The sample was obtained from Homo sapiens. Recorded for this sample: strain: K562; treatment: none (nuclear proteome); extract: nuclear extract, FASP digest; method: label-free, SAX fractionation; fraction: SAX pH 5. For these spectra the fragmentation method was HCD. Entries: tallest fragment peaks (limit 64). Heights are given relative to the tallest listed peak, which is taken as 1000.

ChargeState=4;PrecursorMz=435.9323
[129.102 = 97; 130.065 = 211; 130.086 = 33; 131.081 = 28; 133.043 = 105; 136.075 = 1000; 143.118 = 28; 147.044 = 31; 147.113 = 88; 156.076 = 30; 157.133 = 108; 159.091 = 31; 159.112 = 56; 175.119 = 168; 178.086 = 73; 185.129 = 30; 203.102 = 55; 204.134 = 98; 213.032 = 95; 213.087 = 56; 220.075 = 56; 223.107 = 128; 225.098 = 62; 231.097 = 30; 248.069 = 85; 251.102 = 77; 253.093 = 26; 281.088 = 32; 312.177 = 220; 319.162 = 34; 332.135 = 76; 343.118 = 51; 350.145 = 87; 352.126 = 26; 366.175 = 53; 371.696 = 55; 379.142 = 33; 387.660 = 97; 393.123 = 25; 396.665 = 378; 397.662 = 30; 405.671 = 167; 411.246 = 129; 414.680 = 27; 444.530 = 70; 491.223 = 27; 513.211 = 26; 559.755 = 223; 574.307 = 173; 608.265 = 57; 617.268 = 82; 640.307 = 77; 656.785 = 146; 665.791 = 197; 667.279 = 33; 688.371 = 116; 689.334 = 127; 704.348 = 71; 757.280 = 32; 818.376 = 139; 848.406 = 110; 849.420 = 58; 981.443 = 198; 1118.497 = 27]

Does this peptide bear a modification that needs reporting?
Yes. Mods: carbamidomethylation on C3 and deamidation on N5.

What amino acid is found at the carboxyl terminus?
Arginine [R].

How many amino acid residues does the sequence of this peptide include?
A total of 13 residues.

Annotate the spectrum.
175.119 -> y1 +R | 312.177 -> y2 +H | 411.246 -> y3 +V | 574.307 -> y4 +Y | 689.334 -> y5 +D | 818.376 -> y6 +E | 981.443 -> y7 +Y | 491.223 -> y7 2+ | 1118.497 -> y8 +H | 559.755 -> y8 2+ | 617.268 -> y9 2+ +N(deam) | 665.791 -> y10 2+ +P | 251.102 -> b2 +YS | 608.265 -> y9-H2O 2+ | 656.785 -> y10-H2O 2+ | 393.123 -> b3-H2O | 223.107 -> a2 | 213.087 -> int PN(deam) | 220.075 -> int SC(cam)-CO | 225.098 -> int N(deam)H-CO | 248.069 -> int SC(cam) | 253.093 -> int N(deam)H | 350.145 -> int PN(deam)H | 513.211 -> int PN(deam)HY | 757.280 -> int PN(deam)HYED | 133.043 -> imm(C(cam)) | 136.075 -> imm(Y)

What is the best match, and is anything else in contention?
1) YSC(cam)PN(deam)HYEDYVHR: very strong

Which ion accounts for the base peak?
m/z 136.075 represents imm(Y), namely the immonium ion of tyrosine.